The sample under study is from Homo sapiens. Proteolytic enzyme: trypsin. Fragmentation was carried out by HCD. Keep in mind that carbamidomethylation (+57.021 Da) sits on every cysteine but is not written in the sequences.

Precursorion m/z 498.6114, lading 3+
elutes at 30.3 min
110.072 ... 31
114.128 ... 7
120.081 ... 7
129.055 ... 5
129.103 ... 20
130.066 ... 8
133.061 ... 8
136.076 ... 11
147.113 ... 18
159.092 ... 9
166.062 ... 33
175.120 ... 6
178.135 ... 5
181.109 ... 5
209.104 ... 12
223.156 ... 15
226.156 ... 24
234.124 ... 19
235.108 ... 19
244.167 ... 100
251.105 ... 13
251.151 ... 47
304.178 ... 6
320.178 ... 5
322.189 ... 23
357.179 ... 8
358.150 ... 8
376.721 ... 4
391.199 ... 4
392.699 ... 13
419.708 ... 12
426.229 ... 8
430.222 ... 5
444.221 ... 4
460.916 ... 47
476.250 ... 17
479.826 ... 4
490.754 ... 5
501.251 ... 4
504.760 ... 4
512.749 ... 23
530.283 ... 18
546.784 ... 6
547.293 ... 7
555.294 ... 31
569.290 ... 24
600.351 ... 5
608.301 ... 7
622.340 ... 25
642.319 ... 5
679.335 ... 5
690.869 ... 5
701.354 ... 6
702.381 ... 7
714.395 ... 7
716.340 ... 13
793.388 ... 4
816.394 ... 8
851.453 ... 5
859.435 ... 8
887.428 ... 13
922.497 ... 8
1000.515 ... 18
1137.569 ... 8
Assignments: 147.113 -> y1 +K, 244.167 -> y2 +P, 600.351 -> y5 +GWI, 714.395 -> y6 +N, 851.453 -> y7 +H, 426.229 -> y7++, 922.497 -> y8 +A, 530.283 -> y9++ +H, 622.340 -> y11++ +AI, 690.869 -> y12++ +H, 460.916 -> y12+++, 251.151 -> b2 +IH, 322.189 -> b3 +A, 476.250 -> b9++, 1137.569 -> b10 +W, 569.290 -> b10++, 129.103 -> y1-H2O, 226.156 -> y2-H2O, 304.178 -> b3-H2O, 223.156 -> a2, 181.109 -> int HA-CO, 209.104 -> int HA, 358.150 -> int NGW, 110.072 -> imm. H, 159.092 -> imm. W
What it could be:
* IHAIHAHNGWIPK 99%
Mass error: +4.8 ppm
Share of listed intensity explained: 57%
Observed mass: 1492.812 Da
Order not fixed by the main ion series: none